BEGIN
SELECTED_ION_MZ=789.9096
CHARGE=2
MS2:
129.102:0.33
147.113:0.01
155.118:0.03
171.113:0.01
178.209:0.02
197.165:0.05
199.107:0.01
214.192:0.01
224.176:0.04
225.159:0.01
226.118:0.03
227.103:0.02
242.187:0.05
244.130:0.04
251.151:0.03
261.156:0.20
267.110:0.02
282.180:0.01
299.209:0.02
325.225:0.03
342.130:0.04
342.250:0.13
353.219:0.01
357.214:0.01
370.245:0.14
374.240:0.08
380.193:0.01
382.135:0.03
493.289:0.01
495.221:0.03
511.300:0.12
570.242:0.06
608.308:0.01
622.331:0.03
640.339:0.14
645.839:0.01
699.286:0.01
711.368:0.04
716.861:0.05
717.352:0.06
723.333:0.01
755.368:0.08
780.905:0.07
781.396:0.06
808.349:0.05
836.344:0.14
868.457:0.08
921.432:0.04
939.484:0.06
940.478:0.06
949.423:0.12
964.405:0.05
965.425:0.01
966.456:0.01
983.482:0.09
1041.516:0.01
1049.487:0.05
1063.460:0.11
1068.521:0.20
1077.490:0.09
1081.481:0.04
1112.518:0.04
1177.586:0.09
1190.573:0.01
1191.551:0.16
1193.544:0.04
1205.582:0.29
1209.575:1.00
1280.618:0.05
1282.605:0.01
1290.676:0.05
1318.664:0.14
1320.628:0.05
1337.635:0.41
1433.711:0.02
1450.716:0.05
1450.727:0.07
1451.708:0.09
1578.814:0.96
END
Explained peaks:
y1: 147.113
y2: 261.156
y3: 374.240
y4: 511.300
y5: 640.339
y6: 755.368
y7: 868.457
y8: 983.482
y9: 1112.518
y10: 1209.575
y11: 1280.618
y12: 1337.635
y13: 1450.716
b2: 242.187
b3: 299.209
b4: 370.245
b7: 711.368
b9: 939.484
b10: 1068.521
b11: 1205.582
b12: 1318.664
b13(2+): 716.861
y1-H2O: 129.102
y2-NH3: 244.130
y3-NH3: 357.214
y4-H2O: 493.289
y5-H2O: 622.331
y8-NH3: 966.456
y13-NH3(2+): 717.352
b2-H2O: 224.176
b2-NH3: 225.159
b3-NH3: 282.180
b4-NH3: 353.219
a2: 214.192
a4: 342.250
a11: 1177.586
a12: 1290.676
precursor-H2O(2+): 780.905
precursor-NH3(2+): 781.396
precursor: 1578.814
internal-LG: 171.113
internal-PE-CO: 199.107
internal-GAP: 226.118
internal-PE: 227.103
internal-HL: 251.151
internal-EH: 267.110
internal-PED: 342.130
internal-EHL: 380.193
internal-DEH: 382.135
internal-IDEH: 495.221
internal-PEDID: 570.242
internal-PEDIDE: 699.286
y13 M+1: 1451.708
Proposed peptides:
#1 KLGAPEDIDEHLNK [0.99]
Modifications: none
Calculated mass: 1577.8049 Da
Matched intensity: 81%
Cleavages seen: 13 of 13
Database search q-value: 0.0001
From protein: Atlastin-like isoform X1 (LOC113501762, A0A7E5WDP5)
Location: 390-403
Measured neutral mass: 1577.805 Da

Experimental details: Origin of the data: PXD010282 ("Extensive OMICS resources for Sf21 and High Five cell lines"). Species in the dataset: Spodoptera frugiperda and Trichoplusia ni. Conditions of this sample: strain: High Five; material: cells; extract: tryptic peptides, high pH reversed-phase prefractionated; method: MaxQuant Andromeda peak list, HCD FTMS. The proteins were cleaved with trypsin. Fragment peaks have been charge-reduced to 1+ wherever their charge could be determined.